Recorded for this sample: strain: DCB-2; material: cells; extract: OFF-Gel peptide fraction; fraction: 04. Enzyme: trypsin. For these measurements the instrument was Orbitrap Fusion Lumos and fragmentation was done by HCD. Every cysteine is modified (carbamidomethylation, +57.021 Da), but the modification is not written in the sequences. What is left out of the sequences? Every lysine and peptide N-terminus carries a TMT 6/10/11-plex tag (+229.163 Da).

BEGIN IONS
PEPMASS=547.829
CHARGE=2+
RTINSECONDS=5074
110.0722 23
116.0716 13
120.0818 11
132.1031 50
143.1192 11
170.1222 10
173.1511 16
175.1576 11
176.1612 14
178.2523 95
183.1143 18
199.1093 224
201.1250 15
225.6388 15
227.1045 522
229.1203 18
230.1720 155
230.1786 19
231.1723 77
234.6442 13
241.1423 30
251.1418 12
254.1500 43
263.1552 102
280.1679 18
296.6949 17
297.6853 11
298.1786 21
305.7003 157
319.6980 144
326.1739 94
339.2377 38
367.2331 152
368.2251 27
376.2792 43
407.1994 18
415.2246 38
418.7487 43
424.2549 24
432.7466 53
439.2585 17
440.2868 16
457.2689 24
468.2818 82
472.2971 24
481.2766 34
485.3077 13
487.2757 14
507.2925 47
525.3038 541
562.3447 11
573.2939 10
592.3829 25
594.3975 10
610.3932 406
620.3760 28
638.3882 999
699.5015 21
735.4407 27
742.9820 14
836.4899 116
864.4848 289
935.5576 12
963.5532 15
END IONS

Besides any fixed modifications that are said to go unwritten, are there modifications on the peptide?
Modifications to report: none.

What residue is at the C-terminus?
Residue: leucine or isoleucine (L/I).

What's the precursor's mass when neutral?
1093.643 Da = 2 × (m/z − 1.00728).

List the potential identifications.
HTGLPEVL - 99%

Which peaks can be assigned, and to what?
638.39 (b4); 525.30 (b3); 227.10 (PE internal); 610.39 (a4); 864.48 (b6); 199.11 (PE-CO internal); 230.17 (intact tag); 367.23 (b1); 319.70 (b4²⁺); 836.49 (a6); 326.17 (PEV internal); 468.28 (b2); 231.17 (y2); 432.75 (b6²⁺); 132.10 (y1); 507.29 (b3-H2O); 339.24 (a1); 620.38 (b4-H2O); 368.23 (b5²⁺); 735.44 (b5); 457.27 (y4); 110.07 (Imm-H); 229.12 (EV internal); 439.26 (y4-H2O); 440.29 (a2); 963.55 (b7); 201.13 (EV-CO internal); 935.56 (a7)

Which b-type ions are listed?
b1, b2, b3, b4, b5, b6 and b7.

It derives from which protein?
Diaminopimelate decarboxylase (lysA, B8G0D4), residues 131 to 138.

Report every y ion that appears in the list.
y1, y2 and y4.